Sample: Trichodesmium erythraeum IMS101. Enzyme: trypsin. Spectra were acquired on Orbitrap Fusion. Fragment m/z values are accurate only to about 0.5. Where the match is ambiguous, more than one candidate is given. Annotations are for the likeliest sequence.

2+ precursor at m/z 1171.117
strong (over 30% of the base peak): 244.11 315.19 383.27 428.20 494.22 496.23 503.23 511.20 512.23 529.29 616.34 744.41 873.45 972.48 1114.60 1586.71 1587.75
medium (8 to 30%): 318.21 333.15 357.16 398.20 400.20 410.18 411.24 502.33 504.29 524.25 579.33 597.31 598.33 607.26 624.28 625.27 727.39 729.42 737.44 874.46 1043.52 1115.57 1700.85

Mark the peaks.
244.11 is b(2) | 315.19 is b(3) | 333.15 is y(3) | 400.20 is a(4) | 410.18 is b(4)-H2O | 411.24 is b(4)-NH3 | 428.20 is b(4) | 503.23 is y(5) | 504.29 is y(5)+i | 511.20 is b(5)-H2O | 529.29 is b(5) | 607.26 is y(12)²⁺ | 616.34 is y(6) | 624.28 is b(6)-H2O | 727.39 is a(7) or y(7)-NH3 | 737.44 is b(7)-H2O | 744.41 is y(7) | 873.45 is y(8) | 874.46 is y(8)+i | 972.48 is y(9) | 1043.52 is y(10) | 1114.60 is y(11) | 1115.57 is y(11)+i | 1586.71 is y(17) | 1587.75 is y(17)+i

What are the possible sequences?
QDAITIIGGGDSVAAVEQLGLGEK (0.99)

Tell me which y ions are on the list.
y3, y5, y6, y7, y8, y9, y10, y11, y12 and y17.